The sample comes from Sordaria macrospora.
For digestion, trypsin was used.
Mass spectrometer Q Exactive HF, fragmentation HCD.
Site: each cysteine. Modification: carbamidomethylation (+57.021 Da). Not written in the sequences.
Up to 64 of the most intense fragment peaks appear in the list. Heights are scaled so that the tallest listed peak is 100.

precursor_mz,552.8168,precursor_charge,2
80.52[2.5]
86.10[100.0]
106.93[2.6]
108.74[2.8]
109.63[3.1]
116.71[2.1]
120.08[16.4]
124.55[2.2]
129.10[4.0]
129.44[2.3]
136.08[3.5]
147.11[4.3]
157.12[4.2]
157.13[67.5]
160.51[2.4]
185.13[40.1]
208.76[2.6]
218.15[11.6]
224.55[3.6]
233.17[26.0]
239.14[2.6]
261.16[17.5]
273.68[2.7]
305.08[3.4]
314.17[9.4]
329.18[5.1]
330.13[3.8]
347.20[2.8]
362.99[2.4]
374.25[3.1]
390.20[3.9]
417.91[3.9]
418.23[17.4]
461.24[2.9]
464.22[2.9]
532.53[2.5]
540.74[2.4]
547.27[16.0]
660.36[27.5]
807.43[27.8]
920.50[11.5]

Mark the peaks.
y1 +K 147.11, y2 +A 218.15, y3 +E 347.20, y4 +A 418.23, y5 +E 547.27, y6 +I 660.36, y7 +F 807.43, y8 +I 920.50, b2 +AI 185.13, y1-H2O 129.10, y3-H2O 329.18, a2 157.13, int. IF-CO 233.17, int. IF 261.16, int. IEA 314.17, int. EAE 330.13, int. IIF 374.25, int. FIE 390.20, int. FIEA 461.24, imm. L/I 86.10, imm. F 120.08

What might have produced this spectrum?
AIIFIEAEAK (prob. 99%)

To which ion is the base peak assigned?
The peak at m/z 86.10 is the ion imm. L/I, which here means the immonium ion of leucine or isoleucine.

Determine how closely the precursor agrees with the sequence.
The calculated m/z is 552.8186, so the error is -3.3 ppm.